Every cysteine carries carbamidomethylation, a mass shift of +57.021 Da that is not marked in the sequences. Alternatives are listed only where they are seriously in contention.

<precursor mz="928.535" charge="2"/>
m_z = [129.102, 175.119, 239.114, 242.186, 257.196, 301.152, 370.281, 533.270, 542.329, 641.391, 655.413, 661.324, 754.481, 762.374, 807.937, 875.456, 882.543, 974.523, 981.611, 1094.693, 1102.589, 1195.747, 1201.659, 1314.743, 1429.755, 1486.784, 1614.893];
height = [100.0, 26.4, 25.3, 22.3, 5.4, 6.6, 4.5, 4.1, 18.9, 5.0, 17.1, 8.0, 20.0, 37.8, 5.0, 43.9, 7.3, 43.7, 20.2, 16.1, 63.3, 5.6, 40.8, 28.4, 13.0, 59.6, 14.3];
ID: IKKGDLVQVITGATQER [0.99]
Modifications: none; Elemental formula: C80H142N24O26; Theoretical neutral mass: 1855.0527 Da; Intensity explained: 80%; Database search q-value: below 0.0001; Protein: 50S ribosomal protein L24 (rplX, A0ACD4B493); Position in protein: 4-20
Identified fragments: {"y1 +R": 175.119, "y4 +TQE": 533.270, "y6 +GA": 661.324, "y7 +T": 762.374, "y8 +I": 875.456, "y9 +V": 974.523, "y10 +Q": 1102.589, "y11 +V": 1201.659, "y12 +L": 1314.743, "y13 +D": 1429.755, "y14 +G": 1486.784, "y15 +K": 1614.893, "y15++": 807.937, "b2 +IK": 242.186, "b3 +K": 370.281, "b5 +GD": 542.329, "b6 +L": 655.413, "b7 +V": 754.481, "b8 +Q": 882.543, "b9 +V": 981.611, "b10 +I": 1094.693, "b11 +T": 1195.747, "int(KK)": 257.196, "int(KGD)": 301.152}

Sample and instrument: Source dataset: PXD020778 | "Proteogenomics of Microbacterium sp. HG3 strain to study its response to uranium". The material is from Microbacterium sp. Experimental condition: strain: HG3. Digestion: trypsin. Acquired on Q Exactive HF.